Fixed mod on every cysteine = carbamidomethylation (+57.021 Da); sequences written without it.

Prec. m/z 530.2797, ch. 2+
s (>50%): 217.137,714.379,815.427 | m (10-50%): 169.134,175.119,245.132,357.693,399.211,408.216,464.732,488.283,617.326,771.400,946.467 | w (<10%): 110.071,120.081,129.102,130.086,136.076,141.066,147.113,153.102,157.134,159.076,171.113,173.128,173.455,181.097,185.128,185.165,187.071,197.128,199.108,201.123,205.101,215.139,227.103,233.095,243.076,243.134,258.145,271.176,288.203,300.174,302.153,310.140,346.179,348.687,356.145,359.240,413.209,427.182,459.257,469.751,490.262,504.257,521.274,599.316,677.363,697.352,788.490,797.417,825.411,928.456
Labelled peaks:
157.13,internal-AI-28
171.11,internal-TP-28
175.12,y1
181.10,internal-TP-18
185.13,internal-AI
199.11,internal-TP
205.10,internal-MT-28
217.14,a2
227.10,internal-PE
233.10,internal-MT
245.13,b2
271.18,y2-17
288.20,y2
346.18,b3
348.69,y6-18^2
356.15,internal-PEE
357.69,y6^2
359.24,y3
399.21,y7-18^2
408.22,y7^2
427.18,internal-PEEA
464.73,y8-18^2
488.28,y4
521.27,precursor-18^2
599.32,y5-18
617.33,y5
697.35,y6-17
714.38,y6
797.42,y7-18
815.43,y7
928.46,y8-18
946.47,y8
Peptide call: IMTPEEAIR - 99%
Precursor error: +1.7 ppm
Explained intensity: 80%
Cleavages seen: 8 of 8
Protein: Isocitrate dehydrogenase [NADP] (icd, A0AA86ANI6)
Residues: 521-529
Observed mass: 1058.545 Da

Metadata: Organisms in this study: Sulfurospirillum multivorans and Sulfurospirillum cavolei NBRC 109482. The sample: material: cells; extract: crude extract, short SDS gel cleanup. Cleavage enzyme: trypsin. The peptide ions were fragmented by HCD; the mass spectrometer was Orbitrap Fusion.